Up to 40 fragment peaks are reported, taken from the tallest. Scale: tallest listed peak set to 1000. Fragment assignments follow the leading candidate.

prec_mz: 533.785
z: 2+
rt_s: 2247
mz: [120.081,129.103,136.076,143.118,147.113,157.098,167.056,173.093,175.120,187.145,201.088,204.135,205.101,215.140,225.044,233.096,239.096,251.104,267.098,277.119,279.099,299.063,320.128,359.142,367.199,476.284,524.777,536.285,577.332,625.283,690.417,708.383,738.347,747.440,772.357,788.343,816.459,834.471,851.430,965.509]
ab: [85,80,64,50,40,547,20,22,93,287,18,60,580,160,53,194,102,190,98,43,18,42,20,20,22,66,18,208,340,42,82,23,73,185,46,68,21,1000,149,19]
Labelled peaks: {"175.120": "y1 +R", "476.284": "y4 +TSL", "577.332": "y5 +T", "690.417": "y6 +I", "747.440": "y7 +G", "834.471": "y8 +S", "965.509": "y9 +M", "233.096": "b2 +TM", "320.128": "b3 +S", "816.459": "y8-H2O", "359.142": "b4-H2O", "205.101": "a2", "524.777": "precursor-H2O^2", "187.145": "int IT-CO", "215.140": "int IT"}
Call: TMSGITTSLR
P(correct): 99%
Modifications: none; Chemical formula: C43H79N13O16S; Theoretical neutral mass: 1065.5488 Da; Species: Homo sapiens; Observed mass: 1065.555 Da

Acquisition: The sample analysed here came from Homo sapiens. The fragments were produced by HCD.